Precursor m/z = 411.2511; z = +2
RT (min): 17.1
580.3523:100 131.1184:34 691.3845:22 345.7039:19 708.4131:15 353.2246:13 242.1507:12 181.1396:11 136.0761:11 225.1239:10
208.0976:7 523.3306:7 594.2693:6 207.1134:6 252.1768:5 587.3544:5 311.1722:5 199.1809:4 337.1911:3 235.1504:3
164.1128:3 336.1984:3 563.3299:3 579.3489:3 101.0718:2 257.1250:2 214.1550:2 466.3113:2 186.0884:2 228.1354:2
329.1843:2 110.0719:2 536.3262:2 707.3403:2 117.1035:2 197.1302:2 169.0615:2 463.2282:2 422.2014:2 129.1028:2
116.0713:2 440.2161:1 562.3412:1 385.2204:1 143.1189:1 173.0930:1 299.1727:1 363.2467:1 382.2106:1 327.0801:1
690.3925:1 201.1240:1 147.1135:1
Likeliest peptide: LQGGLTAR(+6)
Estimated probability: 99%
Modified residues: a heavy SILAC label on R8; Error: +1.7 ppm; Matched intensity: 68%; Bonds covered: 7 of 7; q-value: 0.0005; Protein match: Galectin-4 (LGALS4, P56470); Position in protein: 198-205; Protein's organism: Homo sapiens
Peaks accounted for: 181.1396 is y1 | 252.1768 is y2 | 353.2246 is y3 | 466.3113 is y4 | 523.3306 is y5 | 580.3523 is y6 | 708.4131 is y7 | 242.1507 is b2 | 299.1727 is b3 | 164.1128 is y1-NH3 | 235.1504 is y2-NH3 | 336.1984 is y3-NH3 | 562.3412 is y6-H2O | 563.3299 is y6-NH3 | 691.3845 is y7-NH3 | 345.7039 is y7-H2O 2+ | 225.1239 is b2-NH3 | 214.1550 is a2 | 173.0930 is int. TA | 186.0884 is int. QG | 228.1354 is int. GGL | 329.1843 is int. GGLT | 101.0718 is imm. Q

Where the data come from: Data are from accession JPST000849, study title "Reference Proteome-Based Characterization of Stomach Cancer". Origin (species): Homo sapiens. The sample: strain: MKN-74; material: cells; health: stomach cancer; fraction: fraction 7. The sample was digested using trypsin. Spectra were acquired by HCD fragmentation; the instrument was Q Exactive.